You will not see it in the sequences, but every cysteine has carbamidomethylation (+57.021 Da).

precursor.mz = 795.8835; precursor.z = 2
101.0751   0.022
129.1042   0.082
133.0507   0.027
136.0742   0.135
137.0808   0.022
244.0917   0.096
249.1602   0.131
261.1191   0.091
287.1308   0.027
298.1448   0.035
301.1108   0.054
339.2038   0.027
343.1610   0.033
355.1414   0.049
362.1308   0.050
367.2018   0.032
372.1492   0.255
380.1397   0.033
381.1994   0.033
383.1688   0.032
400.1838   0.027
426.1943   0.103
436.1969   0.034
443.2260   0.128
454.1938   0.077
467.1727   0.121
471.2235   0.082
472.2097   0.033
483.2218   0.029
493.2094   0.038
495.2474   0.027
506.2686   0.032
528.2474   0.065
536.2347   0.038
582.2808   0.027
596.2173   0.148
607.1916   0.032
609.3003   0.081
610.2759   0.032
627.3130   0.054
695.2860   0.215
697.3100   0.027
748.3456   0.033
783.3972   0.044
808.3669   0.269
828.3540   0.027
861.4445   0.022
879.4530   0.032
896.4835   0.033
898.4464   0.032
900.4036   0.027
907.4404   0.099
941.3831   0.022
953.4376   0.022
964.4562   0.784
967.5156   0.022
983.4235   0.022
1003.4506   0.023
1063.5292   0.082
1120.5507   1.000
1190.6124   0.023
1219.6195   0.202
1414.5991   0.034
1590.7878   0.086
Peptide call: AGDQVGVGVIVECCK (near certain, 99%)
Modified residues: only the fixed ones; Molecular formula: C65H111N19O23S2; Theoretical neutral mass: 1589.7542 Da; Intensity explained: 70%; Cleavages seen: 10 of 14; Stretches of unproven order: A1-D3, C13-K15
Explained peaks:
467.1727,y3
596.2173,y4
695.2860,y5
808.3669,y6
907.4404,y7
964.4562,y8
1063.5292,y9
1120.5507,y10
1219.6195,y11
244.0917,b3
372.1492,b4
471.2235,b5
528.2474,b6
627.3130,b7
783.3972,b9
896.4835,b10
454.1938,b5-NH3
609.3003,b7-H2O
610.2759,b7-NH3
879.4530,b10-NH3
443.2260,a5
343.1610,int. DQV
400.1838,int. GDQV

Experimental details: Material from Cucumis melo var. momordica was analysed. Digest: trypsin. Run on TripleTOF 5600.